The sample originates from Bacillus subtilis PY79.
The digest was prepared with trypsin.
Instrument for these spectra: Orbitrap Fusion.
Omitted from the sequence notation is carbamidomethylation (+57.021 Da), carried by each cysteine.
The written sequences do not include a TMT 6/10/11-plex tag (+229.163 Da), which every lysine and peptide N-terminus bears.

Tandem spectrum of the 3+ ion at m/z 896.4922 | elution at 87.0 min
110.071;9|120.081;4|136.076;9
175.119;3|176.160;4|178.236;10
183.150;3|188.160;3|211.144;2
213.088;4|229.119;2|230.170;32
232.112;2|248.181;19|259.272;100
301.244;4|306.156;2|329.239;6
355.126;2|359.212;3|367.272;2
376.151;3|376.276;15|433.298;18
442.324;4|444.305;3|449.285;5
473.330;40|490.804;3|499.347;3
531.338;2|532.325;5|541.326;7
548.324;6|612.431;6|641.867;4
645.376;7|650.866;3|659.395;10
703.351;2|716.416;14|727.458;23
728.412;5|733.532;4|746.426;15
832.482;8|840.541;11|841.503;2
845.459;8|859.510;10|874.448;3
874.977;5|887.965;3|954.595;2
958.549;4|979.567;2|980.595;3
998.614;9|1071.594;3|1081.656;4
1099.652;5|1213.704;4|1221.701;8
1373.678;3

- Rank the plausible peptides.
  VIGIDLGTTNSCVAVLEGGEPK - 99%

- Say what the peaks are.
  230.170: tag ion; 301.244: a1; 329.239: b1; 376.276: y1; 442.324: b2; 473.330: y2; 499.347: b3; 612.431: b4; 659.395: y4; 716.416: y5; 727.458: b5; 840.541: b6; 845.459: y6; 958.549: y7; 980.595: b8-H2O; 998.614: b8; 1081.656: b9-H2O; 1099.652: b9; 1213.704: b10

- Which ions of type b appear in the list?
  b1, b2, b3, b4, b5, b6, b8, b9 and b10.